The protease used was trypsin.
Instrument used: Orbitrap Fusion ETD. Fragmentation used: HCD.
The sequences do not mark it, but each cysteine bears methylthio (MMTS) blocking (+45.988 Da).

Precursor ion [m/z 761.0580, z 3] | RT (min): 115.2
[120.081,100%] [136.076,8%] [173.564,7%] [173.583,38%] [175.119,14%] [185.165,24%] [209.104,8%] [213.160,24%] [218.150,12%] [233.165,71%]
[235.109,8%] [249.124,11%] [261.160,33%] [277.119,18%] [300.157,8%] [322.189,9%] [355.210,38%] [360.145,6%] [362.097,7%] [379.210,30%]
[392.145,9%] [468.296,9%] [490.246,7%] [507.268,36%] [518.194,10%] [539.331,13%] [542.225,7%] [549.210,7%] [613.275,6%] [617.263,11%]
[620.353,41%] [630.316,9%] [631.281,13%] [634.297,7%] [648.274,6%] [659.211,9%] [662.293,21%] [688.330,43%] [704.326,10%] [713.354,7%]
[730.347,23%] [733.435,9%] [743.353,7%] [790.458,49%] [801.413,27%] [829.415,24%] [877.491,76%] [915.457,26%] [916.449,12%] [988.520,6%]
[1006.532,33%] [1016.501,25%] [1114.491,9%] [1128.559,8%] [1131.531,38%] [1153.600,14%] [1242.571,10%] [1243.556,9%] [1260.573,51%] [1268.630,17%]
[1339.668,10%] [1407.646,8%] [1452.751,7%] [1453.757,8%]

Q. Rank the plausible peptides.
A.
1) VLVDMDGVLADFESGLLQGFR (almost certain, 99%)

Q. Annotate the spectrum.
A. 120.08: immonium F | 175.12: y(1) | 185.17: a(2) | 213.16: b(2) | 249.12: int FE-28 | 277.12: int FE | 300.16: int LAD | 322.19: y(2) | 379.21: y(3) | 392.15: int DFE | 490.25: y(4)-17 | 507.27: y(4) | 620.35: y(5) | 730.35: b(7) | 733.44: y(6) | 790.46: y(7) | 829.42: b(8) | 877.49: y(8) | 988.52: y(9)-18 | 1006.53: y(9) | 1128.56: b(11) | 1153.60: y(10) | 1268.63: y(11) | 1339.67: y(12) | 1452.75: y(13) | 1453.76: y(13) 13C

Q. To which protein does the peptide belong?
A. 5'(3')-deoxyribonucleotidase, cytosolic type (Nt5c, Q9JM14), residues 9 to 29.

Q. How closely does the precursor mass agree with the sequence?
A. Calculated m/z: 761.0559; error: +2.7 ppm.

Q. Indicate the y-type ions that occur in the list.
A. y1, y2, y3, y4, y5, y6, y7, y8, y9, y10, y11, y12 and y13.

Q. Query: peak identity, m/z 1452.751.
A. At m/z 1452.751 the ion is y(13), which denotes the last 13 residues (LADFESGLLQGFR), charge 1+.